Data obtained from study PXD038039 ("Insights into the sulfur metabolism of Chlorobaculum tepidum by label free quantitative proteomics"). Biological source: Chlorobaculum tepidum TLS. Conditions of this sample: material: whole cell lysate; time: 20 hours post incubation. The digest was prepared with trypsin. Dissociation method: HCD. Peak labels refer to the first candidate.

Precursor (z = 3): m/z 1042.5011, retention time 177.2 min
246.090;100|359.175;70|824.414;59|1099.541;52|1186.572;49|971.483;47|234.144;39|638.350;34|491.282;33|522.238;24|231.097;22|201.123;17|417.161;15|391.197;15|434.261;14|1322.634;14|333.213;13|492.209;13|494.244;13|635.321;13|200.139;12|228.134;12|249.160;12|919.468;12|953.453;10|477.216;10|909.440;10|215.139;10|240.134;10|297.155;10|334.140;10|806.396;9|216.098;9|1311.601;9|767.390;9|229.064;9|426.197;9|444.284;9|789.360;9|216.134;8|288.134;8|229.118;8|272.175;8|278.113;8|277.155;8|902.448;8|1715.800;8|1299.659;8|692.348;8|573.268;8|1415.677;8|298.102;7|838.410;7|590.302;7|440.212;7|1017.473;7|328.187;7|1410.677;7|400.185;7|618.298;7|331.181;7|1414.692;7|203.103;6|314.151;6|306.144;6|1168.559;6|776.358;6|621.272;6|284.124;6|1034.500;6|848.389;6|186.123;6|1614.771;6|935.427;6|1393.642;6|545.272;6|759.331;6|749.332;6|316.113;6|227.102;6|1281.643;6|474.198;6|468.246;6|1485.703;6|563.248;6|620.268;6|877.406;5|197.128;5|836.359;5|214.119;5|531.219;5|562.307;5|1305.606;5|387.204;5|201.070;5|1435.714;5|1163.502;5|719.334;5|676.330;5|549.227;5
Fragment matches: 234.14: y2 +SK; 333.21: y3 +V; 434.26: y4 +T; 491.28: y5 +G; 638.35: y6 +F; 767.39: y7 +E; 824.41: y8 +G; 971.48: y9 +F; 1099.54: y11 +GA; 1186.57: y12 +S; 1299.66: y13 +L; 1414.69: y14 +D; 1614.77: y16 +EA; 1715.80: y17 +T; 246.09: b2 +MN; 359.18: b3 +I; 522.24: b4 +Y; 635.32: b5 +I; 692.35: b6 +G; 919.47: b8 +NL; 1034.50: b9 +D; 1311.60: b11 +YN; 1410.68: b12 +V; 216.13: y2-18; 1168.56: y12-18; 1281.64: y13-18; 229.06: b2-17; 618.30: b5-17; 789.36: b7-17; 902.45: b8-17; 1017.47: b9-17; 1393.64: b12-17; 331.18: a3; 494.24: a4; 186.12: internal-NV-28; 200.14: internal-NI-28; 201.12: internal-VT; 203.10: internal-TE-28; 214.12: internal-NV; 216.10: internal-SGA; 228.13: internal-NI; 229.12: internal-LD; 231.10: internal-TE; 249.16: internal-IY-28; 277.16: internal-IY; 278.11: internal-YN; 288.13: internal-FGT-18; 298.10: internal-EAD-18; 306.14: internal-FGT; 316.11: internal-EAD; 334.14: internal-FGE; 391.20: internal-NIY; 400.19: internal-GNLD; 417.16: internal-TEAD; 492.21: internal-DYNV
Best candidate: MNIYIGNLDYNVTEADLSGAFGEFGTVSK (secure)
Modifications: none
Calculated mass: 3124.4699 Da
Precursor mass error: +3.7 ppm
Intensity explained: 75%
Bond coverage: 22 of 28
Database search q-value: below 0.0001
Species: Chlorobaculum tepidum
Neutral mass: 3124.481 Da
Residues the ladder does not order: M1-N2, N7-L8, Y10-N11, E14-A15, G19-A20, S28-K29